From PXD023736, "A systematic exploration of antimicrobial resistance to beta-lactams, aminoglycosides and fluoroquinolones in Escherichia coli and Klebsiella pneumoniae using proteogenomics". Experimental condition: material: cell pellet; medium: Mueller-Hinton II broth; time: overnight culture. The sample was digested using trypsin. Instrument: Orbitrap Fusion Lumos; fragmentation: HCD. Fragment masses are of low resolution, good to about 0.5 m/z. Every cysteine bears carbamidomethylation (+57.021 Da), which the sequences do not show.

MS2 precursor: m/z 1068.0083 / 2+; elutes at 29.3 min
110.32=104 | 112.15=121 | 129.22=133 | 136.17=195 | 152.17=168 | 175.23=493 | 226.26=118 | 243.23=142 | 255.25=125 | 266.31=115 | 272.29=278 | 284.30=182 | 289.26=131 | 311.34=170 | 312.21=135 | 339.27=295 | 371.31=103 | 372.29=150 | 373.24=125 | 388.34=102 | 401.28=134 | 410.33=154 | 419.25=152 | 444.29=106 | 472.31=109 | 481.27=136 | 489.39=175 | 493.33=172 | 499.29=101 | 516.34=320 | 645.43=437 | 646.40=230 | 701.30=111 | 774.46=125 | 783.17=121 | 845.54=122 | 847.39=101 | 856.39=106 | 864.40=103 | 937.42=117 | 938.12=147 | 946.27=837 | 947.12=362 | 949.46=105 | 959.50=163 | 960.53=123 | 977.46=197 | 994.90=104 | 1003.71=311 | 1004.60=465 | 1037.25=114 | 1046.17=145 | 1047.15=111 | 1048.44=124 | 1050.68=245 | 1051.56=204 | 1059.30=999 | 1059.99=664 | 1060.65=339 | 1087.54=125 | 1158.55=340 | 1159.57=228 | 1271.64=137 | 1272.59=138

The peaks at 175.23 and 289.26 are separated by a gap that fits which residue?
The match is asparagine (N): gap 114.03, residue mass 114.04.

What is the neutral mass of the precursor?
2134.002 Da; that is (m/z − 1.00728) times 2.

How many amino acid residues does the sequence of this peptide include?
19 amino acid residues.

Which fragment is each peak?
- 175.23: y1
- 289.26: y2
- 388.34: y3
- 489.39: y4
- 645.43: y6
- 774.46: y7
- 845.54: y8
- 1087.54: y10
- 1158.55: y11
- 1271.64: y12
- 946.27: y17 2+
- 1003.71: y18 2+
- 401.28: b3
- 516.34: b4
- 701.30: b6
- 864.40: b7
- 977.46: b8
- 1048.44: b9
- 272.29: y2-NH3
- 371.31: y3-NH3
- 472.31: y4-NH3
- 499.29: b4-NH3
- 847.39: b7-NH3
- 1272.59: b11-H2O
- 949.46: a8
- 959.50: y9 or b8-H2O
- 1059.30: precursor-H2O 2+
- 1059.99: precursor-NH3 2+
- 136.17: Imm-Y
- 646.40: y6 isotope

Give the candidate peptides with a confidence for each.
#1 EDRDANYIAQNAEGVTVNR, probability 0.99

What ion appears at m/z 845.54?
The ion at m/z 845.54 is y8, corresponding to the last 8 residues (AEGVTVNR), charge 1+.

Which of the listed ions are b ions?
b3, b4, b6, b7, b8 and b9.